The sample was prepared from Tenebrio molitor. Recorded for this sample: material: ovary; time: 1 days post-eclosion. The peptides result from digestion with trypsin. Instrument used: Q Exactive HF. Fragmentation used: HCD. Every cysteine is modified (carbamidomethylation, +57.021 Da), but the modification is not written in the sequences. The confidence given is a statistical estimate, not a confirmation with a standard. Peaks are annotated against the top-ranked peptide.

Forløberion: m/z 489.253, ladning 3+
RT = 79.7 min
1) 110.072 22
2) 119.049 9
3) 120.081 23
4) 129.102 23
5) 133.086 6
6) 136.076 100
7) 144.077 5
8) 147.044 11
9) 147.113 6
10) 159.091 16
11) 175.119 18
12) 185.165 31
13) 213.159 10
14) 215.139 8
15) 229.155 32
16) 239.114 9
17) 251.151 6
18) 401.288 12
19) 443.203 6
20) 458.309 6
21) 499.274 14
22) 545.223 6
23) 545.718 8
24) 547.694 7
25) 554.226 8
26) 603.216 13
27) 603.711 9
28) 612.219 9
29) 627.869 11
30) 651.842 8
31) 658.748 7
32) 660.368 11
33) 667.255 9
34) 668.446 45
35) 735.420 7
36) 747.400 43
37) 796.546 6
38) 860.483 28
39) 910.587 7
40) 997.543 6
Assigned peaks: 175.119 -> y1 +R, 401.288 -> y3 +LL, 660.368 -> y6 +SGD, 747.400 -> y7 +S, 860.483 -> y8 +L, 997.543 -> y9 +H, 499.274 -> y9^2, 651.842 -> y12^2 +GFT, 239.114 -> TH internal, 251.151 -> HL internal, 443.203 -> GFTH internal, 110.072 -> immonium H, 120.081 -> immonium F, 136.076 -> immonium Y
What it could be:
- YGFTHLSSGDLLR [very strong, 99%]
Modified residues: none | Calculated monoisotopic mass: 1464.7361 Da | Matched intensity: 49% | Bond coverage: 7 of 12 | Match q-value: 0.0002 | Protein match: Inosine triphosphate pyrophosphatase (GEV33_013836, A0A8J6L7N5) | Species: Tenebrio molitor
Probably co-isolated: LVTGWNKPIIIGR [z=3] - 213.159 -> b2, 458.309 -> y4, 668.446 -> y6, 796.546 -> y7, 910.587 -> y8